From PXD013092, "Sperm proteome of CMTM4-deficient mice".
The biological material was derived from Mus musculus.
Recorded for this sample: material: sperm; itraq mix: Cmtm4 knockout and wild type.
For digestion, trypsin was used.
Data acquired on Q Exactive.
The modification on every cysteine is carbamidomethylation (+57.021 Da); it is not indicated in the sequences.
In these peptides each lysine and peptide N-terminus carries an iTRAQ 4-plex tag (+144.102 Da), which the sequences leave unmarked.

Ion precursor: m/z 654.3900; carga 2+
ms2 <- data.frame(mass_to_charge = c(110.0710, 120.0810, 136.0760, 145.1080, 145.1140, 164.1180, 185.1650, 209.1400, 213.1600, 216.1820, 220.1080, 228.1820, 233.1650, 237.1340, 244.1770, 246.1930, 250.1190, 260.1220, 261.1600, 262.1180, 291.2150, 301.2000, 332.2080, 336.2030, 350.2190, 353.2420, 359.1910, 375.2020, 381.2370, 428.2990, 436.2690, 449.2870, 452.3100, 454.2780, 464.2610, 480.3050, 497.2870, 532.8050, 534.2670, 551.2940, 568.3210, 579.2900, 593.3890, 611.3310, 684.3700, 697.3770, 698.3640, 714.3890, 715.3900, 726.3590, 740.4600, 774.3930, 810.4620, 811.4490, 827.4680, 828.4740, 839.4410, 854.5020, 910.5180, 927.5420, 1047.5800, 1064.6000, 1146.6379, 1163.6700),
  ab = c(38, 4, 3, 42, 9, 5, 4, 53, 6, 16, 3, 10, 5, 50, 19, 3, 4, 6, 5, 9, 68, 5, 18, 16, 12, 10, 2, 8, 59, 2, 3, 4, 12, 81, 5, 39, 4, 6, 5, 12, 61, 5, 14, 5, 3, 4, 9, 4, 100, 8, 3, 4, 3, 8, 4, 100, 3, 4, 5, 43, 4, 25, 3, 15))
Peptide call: VHVIFNYK - 0.99
Molecular formula: C58[13C]6H98N14[15N]2O13
Calculated mass: 1306.7641 Da
Precursor error: +1.0 ppm
Share of listed intensity explained: 86%
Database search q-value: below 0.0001
Source protein: Calreticulin (Calr, P14211)
Location: 144-151
Taxon: Mus musculus
Order taken from the database: none
What each peak is: {"y1+": 291.2150, "y2+": 454.2780, "y3+": 568.3210, "y4+": 715.3900, "y5+": 828.4740, "y6+": 927.5420, "y7+": 1064.6000, "y7++": 532.8050, "b1+": 244.1770, "b2+": 381.2370, "b3+": 480.3050, "b4+": 593.3890, "b5+": 740.4600, "b6+": 854.5020, "y2-H2O+": 436.2690, "y3-NH3+": 551.2940, "y4-H2O+": 697.3770, "y4-NH3+": 698.3640, "y5-NH3+": 811.4490, "y6-NH3+": 910.5180, "y7-NH3+": 1047.5800, "a1+": 216.1820, "a2+": 353.2420, "a3+": 452.3100, "int VI-CO": 185.1650, "int HV-CO": 209.1400, "int VI": 213.1600, "int IF-CO": 233.1650, "int HV": 237.1340, "int IF": 261.1600, "int FN": 262.1180, "int HVI": 350.2190, "int IFN": 375.2020, "int HVIF": 497.2870, "H immonium": 110.0710, "F immonium": 120.0810, "Y immonium": 136.0760, "cleaved tag": 145.1080}